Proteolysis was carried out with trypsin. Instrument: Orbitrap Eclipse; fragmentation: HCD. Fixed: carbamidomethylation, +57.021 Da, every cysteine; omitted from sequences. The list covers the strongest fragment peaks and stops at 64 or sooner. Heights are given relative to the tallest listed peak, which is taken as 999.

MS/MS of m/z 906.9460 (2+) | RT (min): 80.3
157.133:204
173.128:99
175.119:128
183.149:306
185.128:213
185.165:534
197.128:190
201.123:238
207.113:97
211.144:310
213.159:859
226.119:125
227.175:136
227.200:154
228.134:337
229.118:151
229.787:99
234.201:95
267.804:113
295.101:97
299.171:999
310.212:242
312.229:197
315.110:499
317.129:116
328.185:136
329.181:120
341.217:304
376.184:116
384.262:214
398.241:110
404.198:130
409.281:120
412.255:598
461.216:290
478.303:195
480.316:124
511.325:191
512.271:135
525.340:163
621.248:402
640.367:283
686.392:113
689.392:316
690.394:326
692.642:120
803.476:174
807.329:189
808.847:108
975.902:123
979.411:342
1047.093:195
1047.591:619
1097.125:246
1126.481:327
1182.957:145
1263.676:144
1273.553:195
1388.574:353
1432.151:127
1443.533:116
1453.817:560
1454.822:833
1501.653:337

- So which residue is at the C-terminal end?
  Lysine [K].

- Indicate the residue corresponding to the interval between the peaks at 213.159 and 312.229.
  Difference 99.070, in line with valine (V) (residue mass 99.068).

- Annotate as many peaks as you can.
  y3 = 404.20; y4 = 461.22; y5 = 621.25; y6 = 807.33; y8 = 979.41; y9 = 1126.48; y10 = 1273.55; y11 = 1388.57; y12 = 1501.65; b2 = 213.16; b3 = 312.23; a2 = 185.17; CGP internal = 315.11; VLD internal = 328.19; LDF internal = 376.18

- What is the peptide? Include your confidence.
  LVVLDFFATWCGPCK
Reliability: 0.99
Likely interfering peptide: ALNLIVPIVSDKPAIMLELHAAFLK (3+, m/z 906.20): b2 = 185.13; b3 = 299.17; b4 = 412.26; y4 = 478.30; b5 = 525.34; y13 = 1453.82